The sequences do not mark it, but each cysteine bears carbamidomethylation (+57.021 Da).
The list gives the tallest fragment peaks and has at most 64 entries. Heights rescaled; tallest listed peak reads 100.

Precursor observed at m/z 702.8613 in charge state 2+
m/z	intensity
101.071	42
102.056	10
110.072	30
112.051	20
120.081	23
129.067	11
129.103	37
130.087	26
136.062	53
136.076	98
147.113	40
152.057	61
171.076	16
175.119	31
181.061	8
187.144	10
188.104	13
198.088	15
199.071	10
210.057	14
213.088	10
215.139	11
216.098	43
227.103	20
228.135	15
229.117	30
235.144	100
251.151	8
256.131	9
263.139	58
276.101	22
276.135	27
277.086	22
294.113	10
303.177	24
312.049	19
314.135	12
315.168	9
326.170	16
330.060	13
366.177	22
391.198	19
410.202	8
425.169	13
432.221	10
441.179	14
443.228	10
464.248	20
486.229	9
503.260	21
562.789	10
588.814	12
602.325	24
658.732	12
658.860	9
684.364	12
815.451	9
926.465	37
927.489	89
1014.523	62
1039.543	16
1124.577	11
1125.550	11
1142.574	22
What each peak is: 101.071 = Imm-Q, 102.056 = Imm-E, 136.076 = Imm-Y, 175.119 = y1, 188.104 = int QS-CO, 198.088 = int QS-H2O, 216.098 = int QS, 227.103 = int PE, 228.135 = int VQ, 229.117 = int EV, 235.144 = a2, 263.139 = b2, 303.177 = y2, 314.135 = int SPE, 315.168 = int VQS, 326.170 = int PEV, 391.198 = b3, 432.221 = y3, 464.248 = y8^2, 486.229 = y4-NH3, 503.260 = y4, 562.789 = y10-H2O^2, 602.325 = y5, 684.364 = y6-NH3, 927.489 = y8, 1014.523 = y9, 1124.577 = y10-H2O, 1125.550 = y10-NH3, 1142.574 = y10
Match: YVQSPEVVAEQR
Conf.: near certain, 99%
Mods: none | Intensity explained: 56% | Cleavages seen: 8 of 11 | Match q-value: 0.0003 | Protein: BRCA1-associated protein homolog 2 (brap-2, Q95QN6) | Residues: 298-309 | Precursor neutral mass: 1403.708 Da | Stretches of unproven order: Y1-V2, P5-V7

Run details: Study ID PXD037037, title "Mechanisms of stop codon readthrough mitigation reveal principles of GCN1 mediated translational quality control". The study's record names Caenorhabditis elegans and Homo sapiens. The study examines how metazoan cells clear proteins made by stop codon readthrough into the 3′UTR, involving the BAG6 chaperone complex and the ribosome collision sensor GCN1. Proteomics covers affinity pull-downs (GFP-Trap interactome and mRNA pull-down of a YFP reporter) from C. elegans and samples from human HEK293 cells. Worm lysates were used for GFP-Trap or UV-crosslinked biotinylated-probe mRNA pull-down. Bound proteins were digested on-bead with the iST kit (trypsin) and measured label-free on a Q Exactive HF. Enzyme used for proteolysis: trypsin. Run on Q Exactive HF, fragmented with HCD.